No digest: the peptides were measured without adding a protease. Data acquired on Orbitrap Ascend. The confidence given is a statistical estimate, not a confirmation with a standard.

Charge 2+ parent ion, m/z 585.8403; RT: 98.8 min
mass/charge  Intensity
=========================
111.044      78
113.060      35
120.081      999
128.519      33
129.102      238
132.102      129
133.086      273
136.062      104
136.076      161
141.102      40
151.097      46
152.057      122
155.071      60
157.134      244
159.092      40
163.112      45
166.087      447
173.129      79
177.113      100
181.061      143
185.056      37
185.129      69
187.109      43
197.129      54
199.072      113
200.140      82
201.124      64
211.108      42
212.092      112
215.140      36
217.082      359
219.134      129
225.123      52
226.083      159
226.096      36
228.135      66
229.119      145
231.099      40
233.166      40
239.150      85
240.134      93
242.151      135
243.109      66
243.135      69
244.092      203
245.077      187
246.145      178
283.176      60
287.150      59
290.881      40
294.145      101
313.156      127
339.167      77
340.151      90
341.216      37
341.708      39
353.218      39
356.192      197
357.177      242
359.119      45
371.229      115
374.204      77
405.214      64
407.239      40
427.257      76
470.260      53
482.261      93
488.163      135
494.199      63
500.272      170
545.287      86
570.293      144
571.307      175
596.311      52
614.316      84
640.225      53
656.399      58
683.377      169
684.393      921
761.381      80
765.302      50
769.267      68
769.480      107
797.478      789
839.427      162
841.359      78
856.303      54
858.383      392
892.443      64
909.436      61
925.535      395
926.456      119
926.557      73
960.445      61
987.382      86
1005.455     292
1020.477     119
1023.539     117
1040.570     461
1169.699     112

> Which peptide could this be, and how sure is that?
  KELEALIQNL | confident, 99%

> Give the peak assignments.
132.102 (y(1)), 246.145 (y(2)), 374.204 (y(3)), 371.229 (b(3)), 500.272 (b(4)), 571.307 (b(5)), 684.393 (b(6)), 797.478 (b(7)), 925.535 (b(8)), 228.135 (y(2)-H2O), 229.119 (y(2)-NH3), 356.192 (y(3)-H2O), 357.177 (y(3)-NH3), 470.260 (y(4)-NH3), 240.134 (b(2)-H2O), 353.218 (b(3)-H2O), 482.261 (b(4)-H2O), 656.399 (a(6)), 769.480 (a(7)), 427.257 (internal-LEAL)
Further peaks fit a co-eluting peptide: DENELKEFF, 2+, precursor 585.77. Ions: 166.087 (y(1)), 245.077 (b(2)), 313.156 (y(2)), 359.119 (b(3)), 488.163 (b(4)), 570.293 (y(4)), 683.377 (y(5)), 858.383 (b(7)), 1005.455 (b(8))